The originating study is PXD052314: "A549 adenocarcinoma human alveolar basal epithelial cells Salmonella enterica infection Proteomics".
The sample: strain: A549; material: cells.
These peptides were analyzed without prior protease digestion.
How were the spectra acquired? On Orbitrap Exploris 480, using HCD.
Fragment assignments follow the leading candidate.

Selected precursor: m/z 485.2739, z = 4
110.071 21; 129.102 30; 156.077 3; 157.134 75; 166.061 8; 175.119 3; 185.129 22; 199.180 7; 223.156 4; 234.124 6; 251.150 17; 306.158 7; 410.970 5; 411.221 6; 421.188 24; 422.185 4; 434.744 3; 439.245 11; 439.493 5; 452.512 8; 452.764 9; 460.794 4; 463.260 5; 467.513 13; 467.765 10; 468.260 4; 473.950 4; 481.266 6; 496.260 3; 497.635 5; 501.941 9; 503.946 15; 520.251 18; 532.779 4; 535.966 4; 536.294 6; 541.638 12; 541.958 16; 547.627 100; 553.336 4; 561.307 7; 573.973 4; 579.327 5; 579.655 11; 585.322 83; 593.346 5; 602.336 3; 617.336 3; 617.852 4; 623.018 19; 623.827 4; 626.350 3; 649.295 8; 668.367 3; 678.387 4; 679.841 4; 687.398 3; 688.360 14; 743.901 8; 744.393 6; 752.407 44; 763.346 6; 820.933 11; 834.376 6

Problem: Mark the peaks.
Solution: 306.158 = y2; 421.188 = y3; 520.251 = y4; 649.295 = y5; 763.346 = y6; 834.376 = y7; 688.360 = y11++; 752.407 = y12++; 501.941 = y12+++; 820.933 = y13++; 547.627 = y13+++; 410.970 = y13++++; 585.322 = y14+++; 439.245 = y14++++; 623.018 = y15+++; 467.513 = y15++++; 185.129 = b2; 679.841 = y11-NH3++; 743.901 = y12-NH3++; 157.134 = a2; 223.156 = internal IH-CO; 251.150 = internal IH; 110.071 = imm H; 411.221 = y13++++ isotope; 439.493 = y14++++ isotope; 467.765 = y15++++ isotope

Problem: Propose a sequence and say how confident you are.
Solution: ALIHKERKKANEVDRM (almost certain)